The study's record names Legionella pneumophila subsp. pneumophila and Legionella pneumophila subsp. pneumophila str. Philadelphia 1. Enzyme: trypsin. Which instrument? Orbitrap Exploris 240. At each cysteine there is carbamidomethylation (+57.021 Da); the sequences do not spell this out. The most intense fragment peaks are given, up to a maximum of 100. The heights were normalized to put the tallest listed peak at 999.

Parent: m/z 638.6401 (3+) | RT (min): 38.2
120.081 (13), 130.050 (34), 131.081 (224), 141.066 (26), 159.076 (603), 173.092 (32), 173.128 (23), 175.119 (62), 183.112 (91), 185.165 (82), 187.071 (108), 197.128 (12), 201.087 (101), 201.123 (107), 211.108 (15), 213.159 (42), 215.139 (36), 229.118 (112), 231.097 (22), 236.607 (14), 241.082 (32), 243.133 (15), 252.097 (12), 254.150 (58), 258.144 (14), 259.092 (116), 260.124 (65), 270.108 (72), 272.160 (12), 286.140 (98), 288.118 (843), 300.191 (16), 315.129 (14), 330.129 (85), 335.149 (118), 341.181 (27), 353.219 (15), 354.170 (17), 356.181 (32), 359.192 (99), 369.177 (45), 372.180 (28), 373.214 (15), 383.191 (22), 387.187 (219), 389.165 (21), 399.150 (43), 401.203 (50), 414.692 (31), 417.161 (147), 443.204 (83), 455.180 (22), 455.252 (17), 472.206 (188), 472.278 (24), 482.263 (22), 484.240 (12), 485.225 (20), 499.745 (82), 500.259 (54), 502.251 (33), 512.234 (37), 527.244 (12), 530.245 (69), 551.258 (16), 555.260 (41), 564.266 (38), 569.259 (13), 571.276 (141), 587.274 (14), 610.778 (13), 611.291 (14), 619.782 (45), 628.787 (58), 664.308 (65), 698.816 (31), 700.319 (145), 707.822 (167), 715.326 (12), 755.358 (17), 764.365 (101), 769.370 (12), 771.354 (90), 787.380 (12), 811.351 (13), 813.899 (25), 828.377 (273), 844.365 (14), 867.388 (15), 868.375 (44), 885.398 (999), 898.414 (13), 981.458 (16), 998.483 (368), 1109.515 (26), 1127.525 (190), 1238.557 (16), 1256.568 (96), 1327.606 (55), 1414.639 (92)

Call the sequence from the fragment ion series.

For the precursor at m/z 638.6401 in charge state 3+, the neutral mass is 1912.898 Da.

y series, C-terminal residue first, counted from water plus a proton (19.018):
y1 175.119: +156.101 = R
y2 335.149: +160.030 = C(+57.02)
y3 472.206: +137.057 = H
y4 571.276: +99.070 = V
y5 700.319: +129.043 = E
y6 771.354: +71.035 = A
y7 828.377: +57.023 = G
y8 885.398: +57.021 = G
y9 998.483: +113.085 = L/I
y10 1127.525: +129.042 = E
y11 1256.568: +129.043 = E
y12 1327.606: +71.038 = A
y13 1414.639: +87.033 = S
From the final y ion to the whole peptide (MH+): 499.27 = a stretch that the mass alone does not identify

Reading from the N-terminal end, the b series starts at a proton (1.007):
b2 159.076: +158.069 = tentatively A + S, or G + T, order unknown
b3 288.118: +129.042 = E
b4 387.187: +99.069 = V
b(n) 787.380: +400.193 = a stretch that the mass alone does not identify

Given the precursor mass, the b ion at 387.187 and the y ion at 1414.639 break bonds that are 113.09 apart: L/I

These steps get as far as {158.069}EVLSAEELGGAEVHCR, leaving the gaps open. Mass does not tell L from I, so L stands for either.

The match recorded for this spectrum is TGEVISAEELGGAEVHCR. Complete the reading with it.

158.069: TG, 158.069 by calculation
Its calculated mass is 1912.895 Da, and the precursor gives 1912.898.

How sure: 99%
Peak assignments:
a2	131.08
b2-H2O	141.07
b2	159.08
AE-CO internal	173.09
IS-CO internal	173.13
y1	175.12
IS-H2O internal	183.11
VI-CO internal	185.17
GE internal	187.07
AE internal	201.09
IS internal	201.12
EV-H2O internal	211.11
VI internal	213.16
EL-CO internal	215.14
EV internal	229.12
EE-CO internal	231.10
y3++	236.61
EE-H2O internal	241.08
EL internal	243.13
ISA-H2O internal	254.15
EE internal	259.09
a3	260.12
b3-H2O	270.11
ISA internal	272.16
y4++	286.14
b3	288.12
VIS internal	300.19
GGAE internal	315.13
AEE internal	330.13
y2	335.15
a4	359.19
b4-H2O	369.18
b4	387.19
ISAE internal	401.20
y7++	414.69
SAEE internal	417.16
y8++	443.20
y3-NH3	455.18
y3	472.21
b5-H2O	482.26
y9++	499.75
y10-H2O++	555.26
y10++	564.27
y4	571.28
y11-H2O++	619.78
y11++	628.79
y12++	664.31
y13-H2O++	698.82
y5	700.32
y13++	707.82
y14-H2O++	755.36
y14++	764.37
b8-H2O	769.37
y6	771.35
b8	787.38
y7-NH3	811.35
y15++	813.90
y7	828.38
y8-H2O	867.39
y8-NH3	868.38
y8	885.40
b9-H2O	898.41
y9-NH3	981.46
y9	998.48
y10-H2O	1109.52
y10	1127.53
y11-H2O	1238.56
y11	1256.57
y12	1327.61
y13	1414.64